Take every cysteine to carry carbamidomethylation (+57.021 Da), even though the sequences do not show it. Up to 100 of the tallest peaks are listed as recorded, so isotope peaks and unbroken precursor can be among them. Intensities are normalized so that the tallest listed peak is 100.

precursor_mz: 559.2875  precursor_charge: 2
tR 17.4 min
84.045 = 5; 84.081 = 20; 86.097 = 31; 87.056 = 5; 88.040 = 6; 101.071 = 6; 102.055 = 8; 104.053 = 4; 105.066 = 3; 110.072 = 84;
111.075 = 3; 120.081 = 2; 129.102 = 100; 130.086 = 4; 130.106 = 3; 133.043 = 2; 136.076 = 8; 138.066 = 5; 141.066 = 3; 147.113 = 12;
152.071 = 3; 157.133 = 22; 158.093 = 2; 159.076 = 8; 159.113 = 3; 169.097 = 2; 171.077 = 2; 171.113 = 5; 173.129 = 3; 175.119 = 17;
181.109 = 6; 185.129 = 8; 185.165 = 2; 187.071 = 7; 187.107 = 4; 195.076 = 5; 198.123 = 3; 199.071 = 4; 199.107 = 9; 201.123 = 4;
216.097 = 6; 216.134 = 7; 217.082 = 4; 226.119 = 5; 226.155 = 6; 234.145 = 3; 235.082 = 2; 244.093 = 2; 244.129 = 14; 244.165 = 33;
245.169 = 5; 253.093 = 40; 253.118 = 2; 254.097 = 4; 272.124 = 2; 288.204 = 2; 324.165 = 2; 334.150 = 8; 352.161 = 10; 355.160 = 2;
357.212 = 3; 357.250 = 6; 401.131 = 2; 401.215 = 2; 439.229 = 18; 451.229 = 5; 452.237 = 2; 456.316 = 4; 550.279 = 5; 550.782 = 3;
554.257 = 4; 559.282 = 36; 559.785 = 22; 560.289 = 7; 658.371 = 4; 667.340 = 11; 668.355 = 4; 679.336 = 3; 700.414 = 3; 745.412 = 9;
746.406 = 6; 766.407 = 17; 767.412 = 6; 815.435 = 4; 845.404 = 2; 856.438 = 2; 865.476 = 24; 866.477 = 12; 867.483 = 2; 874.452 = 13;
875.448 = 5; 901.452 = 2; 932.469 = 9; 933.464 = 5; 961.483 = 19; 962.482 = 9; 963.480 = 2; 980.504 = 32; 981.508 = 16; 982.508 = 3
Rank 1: HDVVIDTYR
Assignment confidence: confident, 99%
Formula: C49H76N14O16; Mass error: +3.6 ppm; Bonds covered: 7 of 8; Neutral mass: 1116.560 Da
Peak assignments: 175.119 (y1); 439.229 (y3); 554.257 (y4); 667.340 (y5); 766.407 (y6); 865.476 (y7); 980.504 (y8); 253.093 (b2); 352.161 (b3); 451.229 (b4); 226.119 (b4^2); 679.336 (b6); 158.093 (y1-17); 235.082 (b2-18); 334.150 (b3-18); 324.165 (a3); 550.279 (parent-18^2); 559.282 (parent^2); 199.071 (internal DT-18); 217.082 (internal DT); 86.097 (Imm-L/I); 88.040 (Imm-D); 110.072 (Imm-H); 136.076 (Imm-Y); 111.075 (Imm-H M+1); 254.097 (b2 M+1); 452.237 (b4 M+1); 550.782 (parent-18^2 M+1); 559.785 (parent^2 M+1); 560.289 (parent^2 M+2); 767.412 (y6 M+1); 866.477 (y7 M+1); 867.483 (y7 M+2); 981.508 (y8 M+1); 982.508 (y8 M+2)

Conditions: Species: Homo sapiens. Recorded for this sample: run type: fraction series; strain: Hep3B; material: cells; health: hepatocellular carcinoma; method: Q Exactive, data-dependent LC-MS/MS; fraction: fraction 20. Fragmented by HCD.